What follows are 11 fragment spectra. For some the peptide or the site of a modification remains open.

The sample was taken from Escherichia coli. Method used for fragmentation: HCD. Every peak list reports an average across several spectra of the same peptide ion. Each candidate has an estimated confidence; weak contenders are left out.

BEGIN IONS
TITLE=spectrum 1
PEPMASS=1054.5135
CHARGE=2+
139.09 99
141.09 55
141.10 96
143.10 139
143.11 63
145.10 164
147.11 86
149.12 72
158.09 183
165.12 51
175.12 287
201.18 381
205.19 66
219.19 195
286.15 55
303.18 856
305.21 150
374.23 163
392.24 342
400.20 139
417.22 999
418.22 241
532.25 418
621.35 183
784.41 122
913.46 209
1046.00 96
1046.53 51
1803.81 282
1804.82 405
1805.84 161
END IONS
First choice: [iTRAQ8plex]-STQYETQGYTINN[Deamidated]AGR
Match probability: 55%
Runners-up: [iTRAQ8plex]-STQYETQGYTIN[Deamidated]NAGR (confidence 45%)
Peak annotations (best match):
  158.09 y1-NH3
  175.12 y1
  286.15 y3-NH3
  303.18 y3
  305.21 cleaved tag
  392.24 b1
  400.20 y4-H2O
  418.22 y4
  532.25 y5
  621.35 b3
  784.41 b4
  913.46 b5
  1046.00 p-NH3++
  1805.84 b13

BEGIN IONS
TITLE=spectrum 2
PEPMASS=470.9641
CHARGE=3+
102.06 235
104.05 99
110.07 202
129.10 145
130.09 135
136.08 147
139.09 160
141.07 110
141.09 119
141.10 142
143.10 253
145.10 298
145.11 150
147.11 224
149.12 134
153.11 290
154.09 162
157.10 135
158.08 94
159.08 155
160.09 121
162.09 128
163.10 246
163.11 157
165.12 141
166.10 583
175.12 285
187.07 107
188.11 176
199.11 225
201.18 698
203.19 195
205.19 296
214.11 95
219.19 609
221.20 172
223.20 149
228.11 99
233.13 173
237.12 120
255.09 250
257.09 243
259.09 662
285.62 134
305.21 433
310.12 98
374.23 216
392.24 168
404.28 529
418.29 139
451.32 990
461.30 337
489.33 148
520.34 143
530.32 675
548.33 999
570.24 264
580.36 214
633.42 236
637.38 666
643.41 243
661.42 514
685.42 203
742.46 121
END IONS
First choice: [iTRAQ8plex]-VGSLLGEK[iTRAQ8plex]
Match probability: 99%
Formula: C49[13C]14H111N15[15N]2O18
Peak annotations:
  102.06 immonium E
  305.21 cleaved tag
  404.28 b1
  451.32 y1
  461.30 b2
  520.34 a3
  530.32 b3-H2O
  548.33 b3
  580.36 y2
  633.42 a4
  637.38 y3
  643.41 b4-H2O
  661.42 b4

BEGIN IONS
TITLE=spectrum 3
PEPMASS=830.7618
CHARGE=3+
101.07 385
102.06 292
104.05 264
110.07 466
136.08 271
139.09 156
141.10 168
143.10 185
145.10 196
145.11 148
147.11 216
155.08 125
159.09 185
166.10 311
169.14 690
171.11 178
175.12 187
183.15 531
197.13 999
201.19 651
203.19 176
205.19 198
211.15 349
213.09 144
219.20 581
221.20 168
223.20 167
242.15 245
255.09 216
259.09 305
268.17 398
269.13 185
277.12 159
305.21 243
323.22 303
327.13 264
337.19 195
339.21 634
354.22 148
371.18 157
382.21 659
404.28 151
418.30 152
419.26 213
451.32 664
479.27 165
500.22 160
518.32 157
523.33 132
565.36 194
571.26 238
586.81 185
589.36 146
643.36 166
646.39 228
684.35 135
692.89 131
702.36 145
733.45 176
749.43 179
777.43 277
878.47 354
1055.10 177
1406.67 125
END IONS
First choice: [iTRAQ8plex]-NVAGMTPDNMAPLC[Carbamidomethyl]EAIVAVL
Match probability: 90%
Formula: C100[13C]7H180N27[15N]O33S3
Peak annotations:
  102.06 immonium E
  104.05 immonium M
  305.21 cleaved tag
  419.26 b1
  518.32 b2
  589.36 b3
  646.39 b4
  749.43 a5
  777.43 b5
  878.47 b6
  1406.67 b11

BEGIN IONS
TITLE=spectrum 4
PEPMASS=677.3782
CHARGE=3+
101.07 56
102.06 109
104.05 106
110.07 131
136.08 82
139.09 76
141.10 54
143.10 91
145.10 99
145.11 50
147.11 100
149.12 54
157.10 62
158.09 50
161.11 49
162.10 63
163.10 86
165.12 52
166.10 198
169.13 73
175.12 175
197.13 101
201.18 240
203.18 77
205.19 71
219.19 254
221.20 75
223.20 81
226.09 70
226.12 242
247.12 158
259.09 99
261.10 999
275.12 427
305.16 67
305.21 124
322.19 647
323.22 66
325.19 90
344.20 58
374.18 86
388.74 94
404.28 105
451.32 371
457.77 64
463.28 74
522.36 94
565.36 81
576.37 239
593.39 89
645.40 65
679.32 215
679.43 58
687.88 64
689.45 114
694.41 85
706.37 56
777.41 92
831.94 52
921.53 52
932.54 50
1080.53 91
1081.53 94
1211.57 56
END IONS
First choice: [iTRAQ8plex]-VFNNN[Deamidated]GEMLIAAK[iTRAQ8plex]
Match probability: 75%
Runners-up: [iTRAQ8plex]-VFNN[Deamidated]NGEMLIAAK[iTRAQ8plex] (confidence 10%); [iTRAQ8plex]-VFN[Deamidated]NNGEMLIAAK[iTRAQ8plex] (confidence 10%)
Peak annotations (best match):
  102.06 immonium E
  104.05 immonium M
  305.21 cleaved tag
  404.28 b1
  451.32 y1
  522.36 y2
  576.37 y3-NH3
  593.39 y3
  689.45 y4-NH3
  1080.53 b7
  1081.53 b7 isotope
  1211.57 b8

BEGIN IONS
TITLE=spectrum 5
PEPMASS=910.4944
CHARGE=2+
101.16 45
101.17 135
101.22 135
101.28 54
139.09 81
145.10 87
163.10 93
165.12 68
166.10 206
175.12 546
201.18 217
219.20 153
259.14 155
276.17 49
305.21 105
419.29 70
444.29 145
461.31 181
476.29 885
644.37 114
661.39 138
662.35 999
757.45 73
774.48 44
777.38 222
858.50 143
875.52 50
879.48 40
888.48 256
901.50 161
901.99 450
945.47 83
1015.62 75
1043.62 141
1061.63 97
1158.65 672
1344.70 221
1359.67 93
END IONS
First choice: [iTRAQ8plex]-RAEITPAN[Deamidated]ADTVTR
Match probability: 99%
Formula: C69[13C]7H130N23[15N]O27
Peak annotations:
  175.12 y1
  259.14 y2-NH3
  276.17 y2
  305.21 cleaved tag
  461.31 b1
  476.29 y4
  644.37 b3-NH3
  661.39 b3
  662.35 y6
  757.45 b4-NH3
  774.48 b4
  777.38 y7
  858.50 b5-NH3
  875.52 b5
  901.50 p-H2O++
  901.99 p-NH3++
  945.47 y9
  1015.62 a7
  1043.62 b7
  1158.65 b8
  1344.70 b10
  1359.67 y13

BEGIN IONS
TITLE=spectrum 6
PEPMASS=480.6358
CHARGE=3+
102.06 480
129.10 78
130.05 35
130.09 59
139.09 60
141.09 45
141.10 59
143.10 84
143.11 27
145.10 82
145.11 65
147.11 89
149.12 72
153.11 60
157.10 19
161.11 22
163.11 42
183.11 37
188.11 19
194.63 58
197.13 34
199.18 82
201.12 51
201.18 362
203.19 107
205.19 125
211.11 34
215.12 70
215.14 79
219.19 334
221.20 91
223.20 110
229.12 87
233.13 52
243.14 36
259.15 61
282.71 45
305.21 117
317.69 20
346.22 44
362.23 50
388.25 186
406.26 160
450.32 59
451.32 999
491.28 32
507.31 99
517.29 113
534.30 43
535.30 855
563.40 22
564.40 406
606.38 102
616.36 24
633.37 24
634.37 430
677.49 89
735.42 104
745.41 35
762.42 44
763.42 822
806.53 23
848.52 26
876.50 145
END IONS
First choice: [iTRAQ8plex]-TEVELLK[iTRAQ8plex]
Match probability: 99%
Formula: C51[13C]14H114N14[15N]2O19
Peak annotations:
  102.06 immonium E
  201.12 int. EV-CO
  211.11 int. EV-H2O
  215.14 int. EL-CO
  229.12 int. EV
  243.14 int. EL
  282.71 y2++
  305.21 cleaved tag
  406.26 b1
  451.32 y1
  507.31 a2
  517.29 b2-H2O
  535.30 b2
  564.40 y2
  606.38 a3
  616.36 b3-H2O
  634.37 b3
  677.49 y3
  735.42 a4
  745.41 b4-H2O
  763.42 b4
  806.53 y4
  848.52 a5
  876.50 b5

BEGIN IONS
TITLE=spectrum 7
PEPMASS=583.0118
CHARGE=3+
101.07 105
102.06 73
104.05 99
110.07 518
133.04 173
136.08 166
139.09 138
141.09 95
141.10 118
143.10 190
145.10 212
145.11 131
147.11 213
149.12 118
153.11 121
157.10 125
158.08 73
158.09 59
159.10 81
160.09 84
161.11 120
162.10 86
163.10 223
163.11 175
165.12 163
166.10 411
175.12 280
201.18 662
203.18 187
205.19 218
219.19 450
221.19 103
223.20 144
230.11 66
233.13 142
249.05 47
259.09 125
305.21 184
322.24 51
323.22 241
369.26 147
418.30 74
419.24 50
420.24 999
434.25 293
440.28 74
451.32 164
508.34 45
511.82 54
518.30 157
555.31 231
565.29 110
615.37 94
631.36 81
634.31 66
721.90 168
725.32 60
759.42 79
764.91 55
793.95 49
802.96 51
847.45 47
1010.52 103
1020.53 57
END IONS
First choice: [iTRAQ8plex]-K[iTRAQ8plex]YTIDLTER
Match probability: 90%
Formula: C64[13C]14H131N19[15N]2O23
Peak annotations:
  102.06 immonium E
  136.08 immonium Y
  158.09 y1-NH3
  175.12 y1
  305.21 cleaved tag
  369.26 b1++
  518.30 y4
  615.37 b5++
  847.45 y7
  1010.52 y8

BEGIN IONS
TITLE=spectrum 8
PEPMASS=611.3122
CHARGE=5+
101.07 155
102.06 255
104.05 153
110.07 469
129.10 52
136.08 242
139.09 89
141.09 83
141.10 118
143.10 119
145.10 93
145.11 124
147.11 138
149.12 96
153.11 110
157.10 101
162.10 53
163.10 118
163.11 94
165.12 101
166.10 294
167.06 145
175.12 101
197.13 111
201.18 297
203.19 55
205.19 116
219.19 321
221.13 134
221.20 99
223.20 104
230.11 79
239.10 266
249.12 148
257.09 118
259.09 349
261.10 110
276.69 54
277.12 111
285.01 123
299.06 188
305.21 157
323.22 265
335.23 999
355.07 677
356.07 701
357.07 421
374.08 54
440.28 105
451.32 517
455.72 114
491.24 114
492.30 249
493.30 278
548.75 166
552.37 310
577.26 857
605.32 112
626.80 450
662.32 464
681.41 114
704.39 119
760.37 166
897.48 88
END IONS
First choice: [iTRAQ8plex]-SHHEDADGVALTFELTQSEETK[iTRAQ8plex]
Match probability: 90%
Formula: C117[13C]14H206N34[15N]2O47
Peak annotations:
  101.07 immonium Q
  102.06 immonium E
  110.07 immonium H
  276.69 y2++
  305.21 cleaved tag
  451.32 y1
  455.72 b5++
  491.24 b6++
  548.75 b7++
  552.37 y2
  577.26 b8++
  626.80 b9++
  662.32 b10++
  681.41 y3
  760.37 b12-H2O++
  897.48 y5

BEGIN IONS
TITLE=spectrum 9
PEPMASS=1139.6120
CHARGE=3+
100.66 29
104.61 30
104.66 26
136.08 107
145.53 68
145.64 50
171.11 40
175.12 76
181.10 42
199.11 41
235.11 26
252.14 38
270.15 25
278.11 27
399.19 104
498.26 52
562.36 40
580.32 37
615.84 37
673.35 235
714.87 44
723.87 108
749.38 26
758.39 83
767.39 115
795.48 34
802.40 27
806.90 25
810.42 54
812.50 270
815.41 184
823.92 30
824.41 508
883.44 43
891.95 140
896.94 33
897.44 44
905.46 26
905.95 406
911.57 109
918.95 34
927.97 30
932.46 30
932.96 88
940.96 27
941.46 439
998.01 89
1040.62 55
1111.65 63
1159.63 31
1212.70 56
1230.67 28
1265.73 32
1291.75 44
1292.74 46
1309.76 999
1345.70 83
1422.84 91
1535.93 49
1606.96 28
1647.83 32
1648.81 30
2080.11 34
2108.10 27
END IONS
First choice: [iTRAQ8plex]-TRPLEEEADTSNYALIPTAEVPLTNLVR
Match probability: 99%
Formula: C143[13C]7H246N39[15N]O50
Peak annotations:
  136.08 immonium Y
  171.11 int. PT-CO
  175.12 y1
  181.10 int. PT-H2O
  199.11 int. PT
  235.11 int. YA
  252.14 int. PTA-H2O
  270.15 int. PTA
  278.11 int. NY
  399.19 int. PTAE
  498.26 int. PTAEV
  562.36 b2
  580.32 b7++
  615.84 b8++
  673.35 b9++
  714.87 b10-H2O++
  723.87 b10++
  758.39 b11-H2O++
  767.39 b11++
  795.48 y7-NH3
  812.50 y7
  815.41 b12-H2O++
  824.41 b12++
  896.94 b13-H2O++
  897.44 b13-NH3++
  905.95 b13++
  911.57 y8
  932.46 b14-H2O++
  932.96 b14-NH3++
  941.46 b14++
  998.01 b15++
  1040.62 y9
  1111.65 y10
  1159.63 b7
  1212.70 y11
  1230.67 b8
  1291.75 y12-H2O
  1292.74 y12-H2O isotope
  1309.76 y12
  1345.70 b9
  1422.84 y13
  1535.93 y14
  1606.96 y15
  1647.83 b12
  1648.81 b12 isotope
  2080.11 a16
  2108.10 b16

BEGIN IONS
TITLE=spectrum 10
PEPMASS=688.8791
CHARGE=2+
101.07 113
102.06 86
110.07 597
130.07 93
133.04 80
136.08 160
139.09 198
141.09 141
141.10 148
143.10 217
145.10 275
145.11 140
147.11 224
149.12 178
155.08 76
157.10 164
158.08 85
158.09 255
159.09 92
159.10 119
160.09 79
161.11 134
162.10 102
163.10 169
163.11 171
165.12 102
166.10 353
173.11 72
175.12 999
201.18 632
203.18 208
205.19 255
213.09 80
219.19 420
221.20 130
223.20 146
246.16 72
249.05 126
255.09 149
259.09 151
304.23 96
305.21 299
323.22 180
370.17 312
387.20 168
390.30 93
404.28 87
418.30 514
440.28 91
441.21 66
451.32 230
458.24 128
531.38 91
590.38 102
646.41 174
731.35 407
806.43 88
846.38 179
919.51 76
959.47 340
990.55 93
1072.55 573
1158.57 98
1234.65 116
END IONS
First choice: [iTRAQ8plex]-LIDC[Carbamidomethyl]LAPDR
Match probability: 99%
Formula: C52[13C]7H101N16[15N]O18S
Peak annotations:
  133.04 immonium C(cam)
  158.09 y1-NH3
  175.12 y1
  305.21 cleaved tag
  370.17 y3-NH3
  387.20 y3
  390.30 a1
  418.30 b1
  441.21 y4-NH3
  458.24 y4
  531.38 b2
  646.41 b3
  731.35 y6
  806.43 b4
  846.38 y7
  919.51 b5
  959.47 y8
  990.55 b6

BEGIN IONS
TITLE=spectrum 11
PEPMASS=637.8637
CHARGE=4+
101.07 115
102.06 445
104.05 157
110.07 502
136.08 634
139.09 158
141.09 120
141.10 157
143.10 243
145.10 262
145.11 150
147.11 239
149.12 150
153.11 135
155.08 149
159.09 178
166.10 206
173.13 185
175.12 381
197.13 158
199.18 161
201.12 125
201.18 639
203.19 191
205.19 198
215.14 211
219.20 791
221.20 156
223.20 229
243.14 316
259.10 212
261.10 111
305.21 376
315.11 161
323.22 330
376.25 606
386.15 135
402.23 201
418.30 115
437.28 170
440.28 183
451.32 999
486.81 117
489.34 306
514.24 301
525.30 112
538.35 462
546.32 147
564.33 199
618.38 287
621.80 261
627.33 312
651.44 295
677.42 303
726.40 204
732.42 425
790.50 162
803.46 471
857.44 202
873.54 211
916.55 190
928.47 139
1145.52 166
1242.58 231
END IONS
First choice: [iTRAQ8plex]-TASLITVFSVSEDGSVLSK[iTRAQ8plex]
Match probability: 90%
Formula: C99[13C]14H190N26[15N]2O37
Peak annotations:
  102.06 immonium E
  305.21 cleaved tag
  451.32 y1
  538.35 y2
  546.32 b3-H2O
  564.33 b3
  651.44 y3
  677.42 b4
  790.50 b5
  873.54 b6-H2O